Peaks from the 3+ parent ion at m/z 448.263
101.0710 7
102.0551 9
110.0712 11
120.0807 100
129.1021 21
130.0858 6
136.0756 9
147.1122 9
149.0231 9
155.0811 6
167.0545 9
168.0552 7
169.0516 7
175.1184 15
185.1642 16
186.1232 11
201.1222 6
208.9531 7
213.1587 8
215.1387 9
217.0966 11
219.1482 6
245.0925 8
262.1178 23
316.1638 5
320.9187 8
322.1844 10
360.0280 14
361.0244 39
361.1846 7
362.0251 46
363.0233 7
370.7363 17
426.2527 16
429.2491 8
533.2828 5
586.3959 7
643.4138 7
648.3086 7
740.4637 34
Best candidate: FNVIQ(deam)PGPIKTK 0.98
Mods: deamidation on Q5; Molecular formula: C63H103N15O17; Calculated mass: 1341.7656 Da; Protein: 2,4-dienoyl-CoA reductase [(3E)-enoyl-CoA-producing], mitochondrial (DECR1, Q16698); Taxon: Homo sapiens; Stretches of unproven order: F1-N2, I4-Q5, P8-T11
Peak annotations:
101.0710 7 none
102.0551 9 none
110.0712 11 none
120.0807 100 immonium F
129.1021 21 y1-H2O
130.0858 6 y1-NH3
136.0756 9 none
147.1122 9 y1
149.0231 9 none
155.0811 6 int. PG
167.0545 9 none
168.0552 7 none
169.0516 7 none
175.1184 15 none
185.1642 16 int. VI-CO
186.1232 11 none
201.1222 6 none
208.9531 7 none
213.1587 8 int. VI
215.1387 9 none
217.0966 11 none
219.1482 6 none
245.0925 8 b2-NH3
262.1178 23 b2
316.1638 5 none
320.9187 8 none
322.1844 10 none
360.0280 14 none
361.0244 39 none
361.1846 7 b3
362.0251 46 none
363.0233 7 none
370.7363 17 y7 2+
426.2527 16 y8-H2O 2+
429.2491 8 none
533.2828 5 none
586.3959 7 y5
643.4138 7 y6
648.3086 7 none
740.4637 34 y7

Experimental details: The material is from Homo sapiens. Sample conditions: material: ejaculated spermatozoa. Cleaved with trypsin. The data were collected using HCD fragmentation.